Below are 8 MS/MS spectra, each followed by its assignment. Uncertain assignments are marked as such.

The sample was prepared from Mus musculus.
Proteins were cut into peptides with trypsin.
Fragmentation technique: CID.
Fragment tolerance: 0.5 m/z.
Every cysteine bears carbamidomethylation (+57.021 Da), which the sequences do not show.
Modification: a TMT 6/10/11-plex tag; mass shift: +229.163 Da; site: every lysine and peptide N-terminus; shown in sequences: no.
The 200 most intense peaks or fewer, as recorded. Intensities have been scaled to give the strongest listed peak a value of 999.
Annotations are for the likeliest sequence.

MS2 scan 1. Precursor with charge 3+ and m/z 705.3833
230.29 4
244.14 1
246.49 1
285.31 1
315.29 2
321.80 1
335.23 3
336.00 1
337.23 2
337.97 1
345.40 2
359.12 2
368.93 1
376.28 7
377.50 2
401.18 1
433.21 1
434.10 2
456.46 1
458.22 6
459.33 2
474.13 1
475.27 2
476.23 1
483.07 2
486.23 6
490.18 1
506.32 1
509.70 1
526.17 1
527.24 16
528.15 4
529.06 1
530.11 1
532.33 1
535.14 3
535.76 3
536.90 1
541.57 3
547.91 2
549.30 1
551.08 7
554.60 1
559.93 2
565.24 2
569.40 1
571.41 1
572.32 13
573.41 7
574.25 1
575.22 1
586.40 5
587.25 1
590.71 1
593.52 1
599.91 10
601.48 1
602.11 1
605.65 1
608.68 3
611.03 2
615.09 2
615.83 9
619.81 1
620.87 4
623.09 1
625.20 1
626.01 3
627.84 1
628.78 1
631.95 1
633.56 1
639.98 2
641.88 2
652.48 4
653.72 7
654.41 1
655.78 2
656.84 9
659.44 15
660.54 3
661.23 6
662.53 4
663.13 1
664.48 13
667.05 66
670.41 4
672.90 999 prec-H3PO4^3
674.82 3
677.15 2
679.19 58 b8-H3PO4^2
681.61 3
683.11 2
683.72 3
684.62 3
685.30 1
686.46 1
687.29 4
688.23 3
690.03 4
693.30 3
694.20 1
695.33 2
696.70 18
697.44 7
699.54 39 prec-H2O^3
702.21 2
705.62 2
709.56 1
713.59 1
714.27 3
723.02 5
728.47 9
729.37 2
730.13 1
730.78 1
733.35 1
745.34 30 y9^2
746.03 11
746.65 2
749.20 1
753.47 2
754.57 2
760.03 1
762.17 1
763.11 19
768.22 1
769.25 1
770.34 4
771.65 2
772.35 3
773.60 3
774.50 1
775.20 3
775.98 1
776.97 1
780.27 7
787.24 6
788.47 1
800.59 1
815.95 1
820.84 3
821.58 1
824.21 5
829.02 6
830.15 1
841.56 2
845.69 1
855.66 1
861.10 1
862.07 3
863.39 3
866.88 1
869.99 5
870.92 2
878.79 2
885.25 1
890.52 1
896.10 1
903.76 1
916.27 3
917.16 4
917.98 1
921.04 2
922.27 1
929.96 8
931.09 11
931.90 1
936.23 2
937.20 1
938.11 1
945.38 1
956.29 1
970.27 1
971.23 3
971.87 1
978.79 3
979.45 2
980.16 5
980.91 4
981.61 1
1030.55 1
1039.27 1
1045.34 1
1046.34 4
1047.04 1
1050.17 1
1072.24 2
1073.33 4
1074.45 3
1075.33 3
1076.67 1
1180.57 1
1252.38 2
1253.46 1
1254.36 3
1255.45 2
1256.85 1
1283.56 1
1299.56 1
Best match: EVS[+79.9663]SKEEQSPVK
Certainty: fair, 75%
Other candidates: EVSS[+79.9663]KEEQSPVK, speculative, 10%; something unlisted, speculative, 15%
Protein match: Microtubule-associated protein 1B (Map1b, P14873)
Protein positions: 606-617
Species: Mus musculus

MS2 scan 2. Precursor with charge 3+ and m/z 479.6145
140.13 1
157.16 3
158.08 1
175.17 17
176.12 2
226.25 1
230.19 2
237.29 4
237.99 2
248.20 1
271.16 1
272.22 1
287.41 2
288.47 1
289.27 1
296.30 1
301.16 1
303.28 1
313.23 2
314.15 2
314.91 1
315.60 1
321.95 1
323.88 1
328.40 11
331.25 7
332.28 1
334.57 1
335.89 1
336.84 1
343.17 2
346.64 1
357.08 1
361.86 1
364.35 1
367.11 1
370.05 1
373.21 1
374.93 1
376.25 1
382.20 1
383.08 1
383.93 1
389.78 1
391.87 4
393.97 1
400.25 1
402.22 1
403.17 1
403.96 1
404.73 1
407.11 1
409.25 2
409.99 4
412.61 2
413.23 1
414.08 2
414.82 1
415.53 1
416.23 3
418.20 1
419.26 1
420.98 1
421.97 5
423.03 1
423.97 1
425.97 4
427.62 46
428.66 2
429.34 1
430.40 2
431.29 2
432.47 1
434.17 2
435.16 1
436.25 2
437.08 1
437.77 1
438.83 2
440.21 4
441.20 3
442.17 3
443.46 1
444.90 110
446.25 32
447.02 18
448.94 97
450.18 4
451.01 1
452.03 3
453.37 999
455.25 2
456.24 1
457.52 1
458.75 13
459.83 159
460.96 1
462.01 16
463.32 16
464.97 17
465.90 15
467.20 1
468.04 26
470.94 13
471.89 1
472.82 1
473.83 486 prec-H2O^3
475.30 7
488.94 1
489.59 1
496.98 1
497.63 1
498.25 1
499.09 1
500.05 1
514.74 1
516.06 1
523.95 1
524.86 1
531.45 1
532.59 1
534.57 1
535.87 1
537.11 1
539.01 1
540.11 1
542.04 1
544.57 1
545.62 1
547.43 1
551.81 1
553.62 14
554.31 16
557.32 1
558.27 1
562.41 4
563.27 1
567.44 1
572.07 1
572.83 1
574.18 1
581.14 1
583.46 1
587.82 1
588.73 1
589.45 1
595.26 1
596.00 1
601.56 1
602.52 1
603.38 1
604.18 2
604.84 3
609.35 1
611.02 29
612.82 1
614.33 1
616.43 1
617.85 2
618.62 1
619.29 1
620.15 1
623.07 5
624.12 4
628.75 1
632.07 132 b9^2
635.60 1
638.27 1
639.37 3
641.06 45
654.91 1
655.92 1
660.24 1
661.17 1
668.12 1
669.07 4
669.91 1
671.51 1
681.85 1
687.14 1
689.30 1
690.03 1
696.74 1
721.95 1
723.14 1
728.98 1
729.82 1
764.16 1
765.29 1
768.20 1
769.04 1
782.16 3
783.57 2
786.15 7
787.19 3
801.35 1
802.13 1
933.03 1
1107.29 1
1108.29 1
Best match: TPARPQPERR
Certainty: good, 90%
Other candidates: none close
Modified residues: only the fixed ones
Elemental formula: C58[13C]4H106N21[15N]O17
Protein match: H1.10 linker histone (H1f10, A0A991ENW0)
Protein positions: 198-207
Species: Mus musculus
Stretches of unproven order: T1-R9

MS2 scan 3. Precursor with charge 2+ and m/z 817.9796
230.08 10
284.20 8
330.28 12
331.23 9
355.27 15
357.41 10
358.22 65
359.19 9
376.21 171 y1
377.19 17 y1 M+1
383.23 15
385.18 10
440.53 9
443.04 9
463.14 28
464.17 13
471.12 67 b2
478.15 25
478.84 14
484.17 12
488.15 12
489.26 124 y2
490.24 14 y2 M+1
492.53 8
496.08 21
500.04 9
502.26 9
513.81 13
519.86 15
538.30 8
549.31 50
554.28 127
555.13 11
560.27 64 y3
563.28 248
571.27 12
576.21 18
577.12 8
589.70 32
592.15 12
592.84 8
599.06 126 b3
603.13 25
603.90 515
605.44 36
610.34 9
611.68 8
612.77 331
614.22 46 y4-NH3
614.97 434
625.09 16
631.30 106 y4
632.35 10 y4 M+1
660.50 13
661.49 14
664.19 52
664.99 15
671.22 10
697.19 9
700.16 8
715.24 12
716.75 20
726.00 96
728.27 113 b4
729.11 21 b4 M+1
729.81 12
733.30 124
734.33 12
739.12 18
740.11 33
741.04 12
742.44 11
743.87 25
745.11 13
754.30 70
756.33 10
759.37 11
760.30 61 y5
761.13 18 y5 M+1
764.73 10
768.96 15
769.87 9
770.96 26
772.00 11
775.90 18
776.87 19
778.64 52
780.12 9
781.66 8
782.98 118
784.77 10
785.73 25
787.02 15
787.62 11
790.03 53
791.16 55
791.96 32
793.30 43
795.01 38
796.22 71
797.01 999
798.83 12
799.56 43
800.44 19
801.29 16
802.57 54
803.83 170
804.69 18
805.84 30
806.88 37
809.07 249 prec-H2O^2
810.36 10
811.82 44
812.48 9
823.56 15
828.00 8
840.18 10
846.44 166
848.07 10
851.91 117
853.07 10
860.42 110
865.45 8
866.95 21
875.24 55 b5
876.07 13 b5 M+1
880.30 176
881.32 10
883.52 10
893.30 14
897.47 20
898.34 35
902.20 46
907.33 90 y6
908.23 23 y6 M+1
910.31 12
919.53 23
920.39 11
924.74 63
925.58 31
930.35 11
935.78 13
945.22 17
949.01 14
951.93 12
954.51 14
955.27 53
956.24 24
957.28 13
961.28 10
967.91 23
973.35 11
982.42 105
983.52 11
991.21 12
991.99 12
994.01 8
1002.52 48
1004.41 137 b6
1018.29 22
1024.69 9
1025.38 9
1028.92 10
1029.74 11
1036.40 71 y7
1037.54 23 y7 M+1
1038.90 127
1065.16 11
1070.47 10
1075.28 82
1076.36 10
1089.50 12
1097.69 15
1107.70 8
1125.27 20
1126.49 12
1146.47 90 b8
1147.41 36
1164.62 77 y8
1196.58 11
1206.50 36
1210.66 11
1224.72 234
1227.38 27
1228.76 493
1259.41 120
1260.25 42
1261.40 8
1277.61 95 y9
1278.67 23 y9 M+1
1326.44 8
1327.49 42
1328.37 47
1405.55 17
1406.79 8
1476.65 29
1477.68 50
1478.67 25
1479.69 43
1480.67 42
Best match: QLQEFEAAIK
Certainty: firm, 99%
Other candidates: none close
Modified residues: only the fixed ones
Elemental formula: C69[13C]8H125N15[15N]2O21
Protein match: A-kinase anchor protein 9 (Akap9, Q70FJ1)
Protein positions: 178-187
Species: Mus musculus
Stretches of unproven order: none

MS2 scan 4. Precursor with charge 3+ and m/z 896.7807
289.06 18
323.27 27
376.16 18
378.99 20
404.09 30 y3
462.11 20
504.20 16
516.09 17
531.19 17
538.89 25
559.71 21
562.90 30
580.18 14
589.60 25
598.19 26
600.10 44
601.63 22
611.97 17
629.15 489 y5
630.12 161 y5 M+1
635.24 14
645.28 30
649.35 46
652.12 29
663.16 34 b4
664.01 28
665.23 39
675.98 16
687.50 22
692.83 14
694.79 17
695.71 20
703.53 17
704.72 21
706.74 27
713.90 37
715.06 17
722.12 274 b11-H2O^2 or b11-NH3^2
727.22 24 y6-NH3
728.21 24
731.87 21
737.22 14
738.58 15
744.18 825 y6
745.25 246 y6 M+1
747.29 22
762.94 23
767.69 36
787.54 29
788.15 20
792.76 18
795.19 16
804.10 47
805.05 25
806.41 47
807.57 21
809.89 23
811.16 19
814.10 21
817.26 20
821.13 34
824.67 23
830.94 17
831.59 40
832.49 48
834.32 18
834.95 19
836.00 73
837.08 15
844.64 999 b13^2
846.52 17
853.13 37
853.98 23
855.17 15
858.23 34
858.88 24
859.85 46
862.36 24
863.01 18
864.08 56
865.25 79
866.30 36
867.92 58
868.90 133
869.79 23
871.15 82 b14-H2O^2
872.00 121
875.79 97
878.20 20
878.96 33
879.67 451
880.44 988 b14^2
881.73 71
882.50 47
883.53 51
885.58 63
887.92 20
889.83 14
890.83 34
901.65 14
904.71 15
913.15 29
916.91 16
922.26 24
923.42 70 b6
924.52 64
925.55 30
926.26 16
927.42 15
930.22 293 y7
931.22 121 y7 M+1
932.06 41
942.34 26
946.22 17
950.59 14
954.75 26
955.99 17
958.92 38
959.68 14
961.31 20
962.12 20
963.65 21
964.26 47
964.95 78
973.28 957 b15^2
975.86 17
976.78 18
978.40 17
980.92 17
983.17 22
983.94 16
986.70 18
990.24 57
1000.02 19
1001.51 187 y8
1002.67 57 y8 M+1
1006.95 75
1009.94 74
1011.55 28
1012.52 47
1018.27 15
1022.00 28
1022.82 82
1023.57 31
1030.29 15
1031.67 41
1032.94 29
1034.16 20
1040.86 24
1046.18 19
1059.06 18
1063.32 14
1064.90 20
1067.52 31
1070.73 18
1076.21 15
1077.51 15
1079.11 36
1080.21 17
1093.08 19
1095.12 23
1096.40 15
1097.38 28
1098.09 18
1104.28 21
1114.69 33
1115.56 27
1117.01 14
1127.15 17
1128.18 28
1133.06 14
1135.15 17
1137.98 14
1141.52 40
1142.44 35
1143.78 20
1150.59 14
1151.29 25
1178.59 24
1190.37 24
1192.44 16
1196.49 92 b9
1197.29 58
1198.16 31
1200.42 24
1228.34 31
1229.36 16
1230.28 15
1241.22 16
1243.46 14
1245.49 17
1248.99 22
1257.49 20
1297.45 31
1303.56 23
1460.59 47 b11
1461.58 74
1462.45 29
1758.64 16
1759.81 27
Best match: TGQFFLSSVTYNLAWDPQDNR
Certainty: firm, 99%
Other candidates: none close
Modified residues: only the fixed ones
Elemental formula: C119[13C]4H179N30[15N]O37
Protein match: DmX-like protein 2 (Dmxl2, Q8BPN8)
Protein positions: 104-124
Species: Mus musculus
Stretches of unproven order: T1-F4, F5-L6, S7-V9, T10-Y11, N12-L13, P17-Q18, D19-R21

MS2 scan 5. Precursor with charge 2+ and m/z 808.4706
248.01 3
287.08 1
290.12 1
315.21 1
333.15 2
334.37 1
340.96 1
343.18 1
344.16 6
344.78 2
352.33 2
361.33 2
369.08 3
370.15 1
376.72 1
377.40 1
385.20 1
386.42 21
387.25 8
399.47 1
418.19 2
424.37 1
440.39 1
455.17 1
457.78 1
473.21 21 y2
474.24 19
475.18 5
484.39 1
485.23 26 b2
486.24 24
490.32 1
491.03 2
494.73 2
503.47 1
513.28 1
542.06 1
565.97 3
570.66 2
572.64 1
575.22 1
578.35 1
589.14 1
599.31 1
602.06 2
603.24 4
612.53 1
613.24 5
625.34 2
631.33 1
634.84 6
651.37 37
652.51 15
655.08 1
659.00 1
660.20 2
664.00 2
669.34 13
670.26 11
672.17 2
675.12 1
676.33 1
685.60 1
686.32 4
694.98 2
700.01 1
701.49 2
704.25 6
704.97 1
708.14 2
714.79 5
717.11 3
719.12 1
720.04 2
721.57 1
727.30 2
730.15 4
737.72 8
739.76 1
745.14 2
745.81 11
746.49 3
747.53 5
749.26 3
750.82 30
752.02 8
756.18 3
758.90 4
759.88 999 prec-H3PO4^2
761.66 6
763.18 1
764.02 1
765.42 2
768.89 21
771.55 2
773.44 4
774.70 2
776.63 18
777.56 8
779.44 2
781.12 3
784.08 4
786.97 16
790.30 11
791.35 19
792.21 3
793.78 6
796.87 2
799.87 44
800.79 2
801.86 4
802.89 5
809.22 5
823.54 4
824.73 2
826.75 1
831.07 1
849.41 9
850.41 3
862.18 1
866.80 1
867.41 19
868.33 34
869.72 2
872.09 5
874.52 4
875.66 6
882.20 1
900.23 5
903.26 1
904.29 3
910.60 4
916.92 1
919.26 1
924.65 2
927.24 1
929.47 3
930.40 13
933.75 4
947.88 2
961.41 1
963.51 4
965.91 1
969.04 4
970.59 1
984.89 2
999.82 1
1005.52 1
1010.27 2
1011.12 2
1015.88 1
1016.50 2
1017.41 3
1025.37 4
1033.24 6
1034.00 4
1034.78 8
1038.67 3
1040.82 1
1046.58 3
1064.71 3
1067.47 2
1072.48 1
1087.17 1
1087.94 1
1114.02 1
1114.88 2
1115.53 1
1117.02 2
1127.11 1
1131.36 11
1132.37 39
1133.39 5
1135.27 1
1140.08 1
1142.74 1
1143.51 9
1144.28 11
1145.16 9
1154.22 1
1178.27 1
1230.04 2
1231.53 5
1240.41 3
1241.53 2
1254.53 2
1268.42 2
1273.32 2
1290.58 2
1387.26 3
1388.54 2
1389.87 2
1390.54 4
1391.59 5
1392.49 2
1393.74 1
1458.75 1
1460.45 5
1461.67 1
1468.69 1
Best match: RVPS[+79.9663]PTPVPK
Certainty: firm, 98%
Other candidates: none close
Modified residues: phosphorylation on S4
Elemental formula: C65[13C]8H125N16[15N]2O20P
Protein match: Serine/arginine repetitive matrix protein 2 (Srrm2, Q8BTI8)
Protein positions: 2532-2541
Species: Mus musculus
Stretches of unproven order: R1-V2, P3-V8, P9-K10

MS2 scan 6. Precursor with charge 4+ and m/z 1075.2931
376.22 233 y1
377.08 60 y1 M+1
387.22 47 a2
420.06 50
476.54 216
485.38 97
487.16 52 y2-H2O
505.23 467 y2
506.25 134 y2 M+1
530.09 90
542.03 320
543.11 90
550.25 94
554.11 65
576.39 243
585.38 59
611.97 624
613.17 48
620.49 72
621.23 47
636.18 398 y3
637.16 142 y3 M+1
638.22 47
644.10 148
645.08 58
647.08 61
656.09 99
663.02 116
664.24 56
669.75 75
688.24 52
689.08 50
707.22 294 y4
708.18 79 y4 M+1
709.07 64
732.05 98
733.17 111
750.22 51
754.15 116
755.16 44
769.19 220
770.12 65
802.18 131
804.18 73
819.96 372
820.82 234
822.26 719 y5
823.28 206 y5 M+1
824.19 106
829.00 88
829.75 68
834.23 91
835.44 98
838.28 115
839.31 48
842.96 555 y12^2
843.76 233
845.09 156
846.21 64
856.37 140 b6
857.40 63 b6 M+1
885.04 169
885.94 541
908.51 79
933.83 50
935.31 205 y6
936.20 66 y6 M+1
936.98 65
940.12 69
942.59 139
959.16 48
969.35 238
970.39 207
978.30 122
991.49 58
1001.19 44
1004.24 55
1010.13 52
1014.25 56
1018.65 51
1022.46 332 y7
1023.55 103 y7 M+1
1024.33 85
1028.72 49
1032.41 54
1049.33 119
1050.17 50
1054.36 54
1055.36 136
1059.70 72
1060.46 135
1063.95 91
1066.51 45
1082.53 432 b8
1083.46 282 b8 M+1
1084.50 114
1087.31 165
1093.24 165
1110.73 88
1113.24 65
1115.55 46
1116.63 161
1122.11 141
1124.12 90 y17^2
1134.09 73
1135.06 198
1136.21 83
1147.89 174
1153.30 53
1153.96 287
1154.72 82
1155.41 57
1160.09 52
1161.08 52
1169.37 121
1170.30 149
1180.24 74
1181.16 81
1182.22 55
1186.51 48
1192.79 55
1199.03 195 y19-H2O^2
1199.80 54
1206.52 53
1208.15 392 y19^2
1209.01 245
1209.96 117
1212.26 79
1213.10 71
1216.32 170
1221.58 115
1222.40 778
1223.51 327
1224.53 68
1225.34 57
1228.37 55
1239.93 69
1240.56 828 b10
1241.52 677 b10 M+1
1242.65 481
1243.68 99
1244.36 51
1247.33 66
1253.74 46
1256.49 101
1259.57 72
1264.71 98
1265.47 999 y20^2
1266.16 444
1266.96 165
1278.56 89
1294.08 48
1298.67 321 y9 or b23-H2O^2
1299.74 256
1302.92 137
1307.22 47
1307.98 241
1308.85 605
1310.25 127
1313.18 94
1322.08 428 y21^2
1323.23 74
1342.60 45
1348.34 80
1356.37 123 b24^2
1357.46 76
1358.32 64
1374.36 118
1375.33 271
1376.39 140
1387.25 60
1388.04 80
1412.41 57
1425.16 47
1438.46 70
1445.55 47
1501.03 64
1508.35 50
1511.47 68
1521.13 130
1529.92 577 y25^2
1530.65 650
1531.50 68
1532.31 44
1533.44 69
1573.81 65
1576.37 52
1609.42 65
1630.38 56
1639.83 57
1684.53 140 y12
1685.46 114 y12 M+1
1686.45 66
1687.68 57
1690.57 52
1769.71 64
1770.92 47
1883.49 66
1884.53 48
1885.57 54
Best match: NAQLLSLISAPSTMLNPAQSDTMPCEYLSLDAMEK
Certainty: firm, 99%
Other candidates: none close
Modified residues: only the fixed ones
Elemental formula: C179[13C]8H307N43[15N]2O61S4
Protein match: Nck-associated protein 1 (Nckap1, P28660)
Protein positions: 226-260
Species: Mus musculus
Stretches of unproven order: N1-S6, S9-A10, P11-M14, P17-A18, Q19-M23, C25-L28

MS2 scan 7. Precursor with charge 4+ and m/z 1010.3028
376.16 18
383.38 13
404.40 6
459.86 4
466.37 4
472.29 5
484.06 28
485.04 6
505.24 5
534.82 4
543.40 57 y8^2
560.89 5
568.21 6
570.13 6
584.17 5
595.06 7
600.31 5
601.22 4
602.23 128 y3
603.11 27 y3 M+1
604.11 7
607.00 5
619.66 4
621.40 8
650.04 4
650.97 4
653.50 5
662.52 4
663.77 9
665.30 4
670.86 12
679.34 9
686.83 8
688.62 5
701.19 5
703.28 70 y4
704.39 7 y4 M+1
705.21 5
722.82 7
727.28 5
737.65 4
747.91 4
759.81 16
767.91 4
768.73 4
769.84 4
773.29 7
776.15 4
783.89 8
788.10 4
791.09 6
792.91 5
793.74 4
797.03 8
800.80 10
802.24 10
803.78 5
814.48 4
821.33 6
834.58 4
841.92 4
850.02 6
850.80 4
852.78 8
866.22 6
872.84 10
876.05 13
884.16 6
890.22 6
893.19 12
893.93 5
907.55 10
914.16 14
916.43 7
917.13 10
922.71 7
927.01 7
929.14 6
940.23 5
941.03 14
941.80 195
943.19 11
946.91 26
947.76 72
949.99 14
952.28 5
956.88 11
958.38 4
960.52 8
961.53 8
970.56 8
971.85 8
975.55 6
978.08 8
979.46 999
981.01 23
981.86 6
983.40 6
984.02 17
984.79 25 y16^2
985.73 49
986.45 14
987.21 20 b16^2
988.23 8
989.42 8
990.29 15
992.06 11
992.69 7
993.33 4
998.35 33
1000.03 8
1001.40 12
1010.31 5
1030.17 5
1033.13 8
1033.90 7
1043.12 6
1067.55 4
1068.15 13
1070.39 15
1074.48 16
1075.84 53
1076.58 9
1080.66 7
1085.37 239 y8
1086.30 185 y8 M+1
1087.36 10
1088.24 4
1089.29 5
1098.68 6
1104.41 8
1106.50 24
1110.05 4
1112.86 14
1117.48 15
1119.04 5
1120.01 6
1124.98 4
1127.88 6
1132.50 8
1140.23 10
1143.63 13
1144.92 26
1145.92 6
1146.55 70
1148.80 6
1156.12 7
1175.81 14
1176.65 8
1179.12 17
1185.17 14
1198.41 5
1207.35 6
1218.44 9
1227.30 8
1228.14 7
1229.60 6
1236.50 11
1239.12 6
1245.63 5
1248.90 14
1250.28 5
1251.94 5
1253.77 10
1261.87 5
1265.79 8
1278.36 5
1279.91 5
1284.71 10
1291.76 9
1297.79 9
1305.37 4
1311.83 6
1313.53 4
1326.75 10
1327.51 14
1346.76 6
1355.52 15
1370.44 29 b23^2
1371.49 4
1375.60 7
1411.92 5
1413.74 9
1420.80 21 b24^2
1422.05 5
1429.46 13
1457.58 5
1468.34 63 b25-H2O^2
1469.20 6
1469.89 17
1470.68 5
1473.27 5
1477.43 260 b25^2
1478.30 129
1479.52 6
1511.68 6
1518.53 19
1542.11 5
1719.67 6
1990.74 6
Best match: TSLILSLVGEEFPEEVPARAEEITIPADVTPEK
Certainty: good, 90%
Other candidates: none close
Modified residues: only the fixed ones
Elemental formula: C176[13C]8H299N39[15N]2O59
Protein match: Mitochondrial Rho GTPase 2 (Rhot2, Q8JZN7)
Protein positions: 18-50
Species: Mus musculus
Stretches of unproven order: T1-V16, A18-I23, P26-V29, P31-K33

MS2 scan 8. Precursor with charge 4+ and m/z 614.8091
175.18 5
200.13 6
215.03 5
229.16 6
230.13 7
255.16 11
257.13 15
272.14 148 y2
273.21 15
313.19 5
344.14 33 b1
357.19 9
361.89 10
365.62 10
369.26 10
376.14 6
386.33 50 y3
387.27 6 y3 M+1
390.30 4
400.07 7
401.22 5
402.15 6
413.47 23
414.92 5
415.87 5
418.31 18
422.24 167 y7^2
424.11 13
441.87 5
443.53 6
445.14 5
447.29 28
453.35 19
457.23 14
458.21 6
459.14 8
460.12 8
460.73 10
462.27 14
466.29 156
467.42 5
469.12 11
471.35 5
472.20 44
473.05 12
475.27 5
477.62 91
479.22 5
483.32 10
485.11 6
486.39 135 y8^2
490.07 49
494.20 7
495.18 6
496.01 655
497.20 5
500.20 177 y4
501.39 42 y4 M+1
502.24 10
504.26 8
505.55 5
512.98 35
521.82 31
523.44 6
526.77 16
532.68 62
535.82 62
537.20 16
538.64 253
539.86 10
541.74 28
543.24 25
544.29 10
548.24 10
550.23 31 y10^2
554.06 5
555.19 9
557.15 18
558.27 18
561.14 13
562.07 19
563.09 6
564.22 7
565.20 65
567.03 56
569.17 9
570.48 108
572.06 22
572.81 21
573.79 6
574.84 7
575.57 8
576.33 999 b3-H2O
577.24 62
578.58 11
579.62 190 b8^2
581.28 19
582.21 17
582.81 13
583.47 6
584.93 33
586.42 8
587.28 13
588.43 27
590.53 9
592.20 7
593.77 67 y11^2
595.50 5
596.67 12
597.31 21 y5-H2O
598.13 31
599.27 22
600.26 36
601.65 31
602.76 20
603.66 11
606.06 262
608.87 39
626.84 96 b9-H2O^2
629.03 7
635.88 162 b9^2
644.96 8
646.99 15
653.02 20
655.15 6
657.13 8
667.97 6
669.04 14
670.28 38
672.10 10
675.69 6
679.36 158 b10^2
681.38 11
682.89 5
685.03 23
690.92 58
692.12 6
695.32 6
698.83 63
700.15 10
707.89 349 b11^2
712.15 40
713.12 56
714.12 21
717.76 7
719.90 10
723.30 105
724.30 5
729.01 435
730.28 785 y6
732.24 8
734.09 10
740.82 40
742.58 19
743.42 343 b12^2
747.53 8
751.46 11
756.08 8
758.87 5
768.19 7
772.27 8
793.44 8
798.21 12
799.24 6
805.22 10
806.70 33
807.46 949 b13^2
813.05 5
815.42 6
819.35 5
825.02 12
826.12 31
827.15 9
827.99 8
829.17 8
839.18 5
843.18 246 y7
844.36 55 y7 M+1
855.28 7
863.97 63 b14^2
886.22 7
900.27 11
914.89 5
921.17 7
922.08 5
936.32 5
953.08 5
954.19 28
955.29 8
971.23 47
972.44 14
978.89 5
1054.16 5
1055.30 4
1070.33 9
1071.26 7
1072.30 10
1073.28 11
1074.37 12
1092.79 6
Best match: NLHQSNFSLSGAQIDDNNPR
Certainty: firm, 99%
Other candidates: none close
Modified residues: only the fixed ones
Elemental formula: C100[13C]4H163N32[15N]O36
Protein match: Dihydropyrimidinase-related protein 1 (Crmp1, P97427)
Protein positions: 533-552
Species: Mus musculus
Stretches of unproven order: L2-S8, P19-R20